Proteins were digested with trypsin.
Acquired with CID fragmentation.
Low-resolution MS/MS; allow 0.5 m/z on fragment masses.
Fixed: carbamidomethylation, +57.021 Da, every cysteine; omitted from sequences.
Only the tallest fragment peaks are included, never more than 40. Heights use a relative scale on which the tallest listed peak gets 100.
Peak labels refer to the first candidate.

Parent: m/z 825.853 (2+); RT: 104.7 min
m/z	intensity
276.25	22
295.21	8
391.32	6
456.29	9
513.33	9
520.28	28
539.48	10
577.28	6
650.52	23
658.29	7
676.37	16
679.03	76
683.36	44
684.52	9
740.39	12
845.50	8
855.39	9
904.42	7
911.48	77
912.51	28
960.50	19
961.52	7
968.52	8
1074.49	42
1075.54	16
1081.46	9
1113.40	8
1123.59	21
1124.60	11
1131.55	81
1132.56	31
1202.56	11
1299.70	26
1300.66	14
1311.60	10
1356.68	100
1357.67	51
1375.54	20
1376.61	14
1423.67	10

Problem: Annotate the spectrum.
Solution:
mz,ion
276.25,y2+
391.32,y3+
683.36,y5+
911.48,y7+
456.29,y7++
1074.49,y8+
1131.55,y9+
1202.56,y10+
1299.70,y11+
650.52,y11++
1356.68,y12+
679.03,y12++
295.21,b2+
577.28,b6+
740.39,b7+
855.39,b8+
968.52,b9+
1375.54,b12+
520.28,y4+ or b5+
684.52,y5+ isotope
912.51,y7+ isotope
1075.54,y8+ isotope
1132.56,y9+ isotope
1300.66,y11+ isotope
1357.67,y12+ isotope
1376.61,b12+ isotope

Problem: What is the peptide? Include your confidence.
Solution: FM[+15.9949]GPAGYDLYEDTR
Reliability: good

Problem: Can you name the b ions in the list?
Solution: b2, b6, b7, b8, b9 and b12.

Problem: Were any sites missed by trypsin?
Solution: No missed sites.

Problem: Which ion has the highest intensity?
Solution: At m/z 1356.68: y12+, corresponding to the last 12 residues (GPAGYDLYEDTR), charge 1+.